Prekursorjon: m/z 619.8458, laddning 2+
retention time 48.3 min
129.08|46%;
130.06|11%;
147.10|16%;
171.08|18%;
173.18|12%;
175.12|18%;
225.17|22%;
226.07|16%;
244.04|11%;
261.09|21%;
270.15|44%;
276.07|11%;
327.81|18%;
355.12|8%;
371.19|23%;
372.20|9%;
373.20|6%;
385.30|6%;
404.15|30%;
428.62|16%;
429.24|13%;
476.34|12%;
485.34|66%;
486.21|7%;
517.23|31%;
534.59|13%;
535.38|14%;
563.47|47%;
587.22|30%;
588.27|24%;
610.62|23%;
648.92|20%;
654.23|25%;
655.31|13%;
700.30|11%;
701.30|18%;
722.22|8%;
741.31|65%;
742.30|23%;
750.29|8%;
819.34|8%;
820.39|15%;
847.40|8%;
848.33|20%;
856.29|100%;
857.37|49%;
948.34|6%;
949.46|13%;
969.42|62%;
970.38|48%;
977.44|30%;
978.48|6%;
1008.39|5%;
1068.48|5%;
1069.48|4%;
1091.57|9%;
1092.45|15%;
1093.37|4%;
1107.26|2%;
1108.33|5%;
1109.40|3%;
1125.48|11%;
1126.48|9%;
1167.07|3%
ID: LGVLDSHLQTR [99%]
Mods: none
Molecular formula: C53H91N17O17
Theoretical neutral mass: 1237.6779 Da
Error: -0.7 ppm
Cleavages seen: 10 of 10
Precursor neutral mass: 1237.677 Da
Order not fixed by the main ion series: none
Assignments:
856.29 y7+
485.34 y8++
741.31 y6+
969.42 y8+
857.37 y7+ isotope
970.38 y8+ isotope
563.47 y10++
270.15 b3+
517.23 y4+
404.15 y3+
654.23 y5+
742.30 y6+ isotope
610.62 prec-H2O++
371.19 y6++
327.81 y5++
171.08 b2+
175.12 y1+
428.62 y7++
655.31 y5+ isotope
476.34 y8-H2O++
276.07 y2+
1125.48 y10+
1126.48 y10+ isotope
355.12 a4+
722.22 b7+
1068.48 y9+
1069.48 y9+ isotope

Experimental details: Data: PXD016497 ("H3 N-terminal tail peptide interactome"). Sample species: Xenopus laevis. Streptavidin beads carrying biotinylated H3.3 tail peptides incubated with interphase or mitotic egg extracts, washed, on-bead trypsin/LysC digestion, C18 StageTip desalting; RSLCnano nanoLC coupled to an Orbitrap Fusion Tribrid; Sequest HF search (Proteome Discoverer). Cleaved with trypsin. Fragmentation: HCD. Fragment tolerance: 0.5 m/z.